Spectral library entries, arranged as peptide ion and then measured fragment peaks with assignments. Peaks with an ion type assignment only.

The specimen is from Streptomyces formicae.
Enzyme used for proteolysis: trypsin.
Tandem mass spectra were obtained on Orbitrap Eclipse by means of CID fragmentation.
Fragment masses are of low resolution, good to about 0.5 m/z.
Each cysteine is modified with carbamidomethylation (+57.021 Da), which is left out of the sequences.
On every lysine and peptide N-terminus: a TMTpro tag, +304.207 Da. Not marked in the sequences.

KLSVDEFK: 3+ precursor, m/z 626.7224
mz:425.78 int:12 = b2++
mz:451.35 int:20 = y1+
mz:469.31 int:16 = b3++
mz:518.85 int:21 = b4++
mz:576.37 int:100 = b5++
mz:598.42 int:22 = y2+
mz:599.31 int:5 = y2+ isotope
mz:640.90 int:26 = b6++
mz:714.62 int:23 = b7++
mz:727.46 int:51 = y3+
mz:728.37 int:14 = y3+ isotope
mz:842.47 int:22 = y4+
mz:843.40 int:6 = y4+ isotope
mz:941.57 int:6 = y5+
mz:1028.57 int:10 = y6+
mz:1141.67 int:7 = y7+
mz:1151.77 int:3 = b5+
Match probability: 99%

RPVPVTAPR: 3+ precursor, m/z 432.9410
mz:175.11 int:12 = y1+
mz:231.09 int:44 = b1++
mz:255.07 int:28 = y2-NH3+
mz:320.80 int:58 = y6++
mz:329.24 int:20 = b3++
mz:444.27 int:62 = y4+
mz:445.22 int:10 = y4+ isotope
mz:461.33 int:17 = b1+
mz:513.32 int:98 = b7++
mz:543.27 int:13 = y5+
mz:561.82 int:22 = b8++
mz:640.42 int:100 = y6+
mz:836.52 int:37 = y8+
mz:837.46 int:8 = y8+ isotope
Match probability: 99%

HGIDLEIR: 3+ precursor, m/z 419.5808
mz:175.09 int:5 = y1+
mz:221.63 int:27 = b1++
mz:250.16 int:39 = b2++
mz:288.15 int:78 = y2+
mz:306.69 int:27 = b3++
mz:364.20 int:100 = b4++
mz:399.17 int:11 = y3-H2O+ or y7-H2O++
mz:413.59 int:27 = precursor-H2O+++
mz:442.30 int:35 = b1+
mz:471.23 int:9 = a2+
mz:485.35 int:80 = b6++
mz:499.31 int:33 = b2+
mz:500.27 int:6 = b2+ isotope
mz:530.37 int:34 = y4+
mz:531.35 int:7 = y4+ isotope
mz:612.34 int:4 = b3+
mz:645.40 int:92 = y5+
mz:646.34 int:26 = y5+ isotope
mz:758.40 int:6 = y6+
mz:815.49 int:12 = y7+
mz:816.48 int:5 = y7+ isotope
Match probability: 99%

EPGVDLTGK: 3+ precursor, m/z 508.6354
mz:305.23 int:13 = y3++
mz:352.81 int:12 = y4-H2O++
mz:401.63 int:12 = b5++
mz:434.26 int:17 = b1+
mz:435.13 int:2 = b1+ isotope
mz:451.39 int:23 = y1+
mz:452.54 int:2 = y1+ isotope
mz:458.26 int:89 = b6++
mz:499.80 int:41 = b7-H2O++
mz:502.70 int:100 = precursor-H2O+++
mz:528.28 int:22 = b8-H2O++
mz:588.35 int:7 = b3+
mz:591.41 int:3 = y3-H2O+
mz:609.41 int:33 = y3+
mz:610.42 int:4 = y3+ isotope
mz:687.42 int:27 = b4+
mz:688.36 int:7 = b4+ isotope
mz:802.47 int:38 = b5+
mz:803.42 int:12 = b5+ isotope
mz:915.58 int:8 = b6+
Match probability: 99%